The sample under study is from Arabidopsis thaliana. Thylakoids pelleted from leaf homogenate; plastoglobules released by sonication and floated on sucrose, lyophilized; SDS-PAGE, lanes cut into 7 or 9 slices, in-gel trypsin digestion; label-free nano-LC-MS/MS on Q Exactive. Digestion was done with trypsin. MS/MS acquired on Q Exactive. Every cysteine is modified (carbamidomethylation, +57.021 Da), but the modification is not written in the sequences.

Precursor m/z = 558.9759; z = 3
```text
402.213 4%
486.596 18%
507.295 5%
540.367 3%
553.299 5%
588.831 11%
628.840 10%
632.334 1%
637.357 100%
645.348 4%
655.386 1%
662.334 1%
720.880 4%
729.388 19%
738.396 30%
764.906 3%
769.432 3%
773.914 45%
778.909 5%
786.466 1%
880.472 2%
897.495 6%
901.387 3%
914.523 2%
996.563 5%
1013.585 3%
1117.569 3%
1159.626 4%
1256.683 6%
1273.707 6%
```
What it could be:
#1 KAW[Oxidation]PYVQNDLRLR | 0.90
Calculated monoisotopic mass: 1673.9002 Da; Mass error: +3.4 ppm; Cleavages seen: 7 of 12; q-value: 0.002; Neutral mass: 1673.906 Da; Order not fixed by the main ion series: N8-R13
Peaks accounted for: 402.213: b3; 507.295: y8^2; 540.367: y4-NH3; 553.299: precursor-NH3^3; 588.831: y9^2; 628.840: y10-NH3^2; 637.357: y10^2; 655.386: y5-NH3; 662.334: b5; 729.388: y11-H2O^2; 738.396: y11^2; 764.906: y12-H2O^2; 769.432: y6-NH3; 773.914: y12^2; 786.466: y6; 897.495: y7-NH3; 914.523: y7; 996.563: y8-NH3; 1013.585: y8; 1159.626: y9-NH3; 1256.683: y10-NH3; 1273.707: y10